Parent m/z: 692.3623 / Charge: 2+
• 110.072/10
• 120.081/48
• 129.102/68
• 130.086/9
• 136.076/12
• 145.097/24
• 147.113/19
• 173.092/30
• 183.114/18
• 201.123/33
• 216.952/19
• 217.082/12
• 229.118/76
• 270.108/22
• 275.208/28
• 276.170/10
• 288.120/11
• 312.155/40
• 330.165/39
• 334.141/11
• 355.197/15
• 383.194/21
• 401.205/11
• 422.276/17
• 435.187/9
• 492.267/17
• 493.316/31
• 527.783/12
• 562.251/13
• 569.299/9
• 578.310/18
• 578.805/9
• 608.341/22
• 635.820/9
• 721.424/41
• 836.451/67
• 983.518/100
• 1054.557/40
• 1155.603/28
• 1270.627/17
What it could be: {"LDTAFDLDAFKK": "99%"}
Modified residues: none; Calculated monoisotopic mass: 1382.7082 Da; Precursor error: +1.3 ppm; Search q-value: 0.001; Peptide ends: one end was not made by the enzyme; Order not shown by the fragments: none
Peak annotations: 120.081 = immonium F, 129.102 = y1-H2O, 130.086 = y1-NH3, 145.097 = int TA-CO, 147.113 = y1, 173.092 = int TA, 201.123 = a2, 217.082 = int DT, 229.118 = b2, 270.108 = int DTA-H2O, 275.208 = y2, 276.170 = int FK, 288.120 = int DTA, 312.155 = b3-H2O, 330.165 = b3, 334.141 = int AFD, 383.194 = b4-H2O, 401.205 = b4, 422.276 = y3, 435.187 = int DTAF, 492.267 = y8++, 493.316 = y4, 527.783 = y9++, 569.299 = y10-H2O++, 578.310 = y10++, 608.341 = y5, 635.820 = y11++, 721.424 = y6, 836.451 = y7, 983.518 = y8, 1054.557 = y9, 1155.603 = y10, 1270.627 = y11

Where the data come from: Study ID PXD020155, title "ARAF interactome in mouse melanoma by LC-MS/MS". This sample is of Mus musculus origin. Recorded for this sample: strain: NRAS-mutated mouse melanoma cells; material: cultured melanoma cells; medium: HAM F-12 with 10% fetal bovine serum; extract: anti-ARAF immunoprecipitation, on-bead tryptic digest. The protease here was trypsin. Note that the data were acquired on Q Exactive HF-X with HCD fragmentation.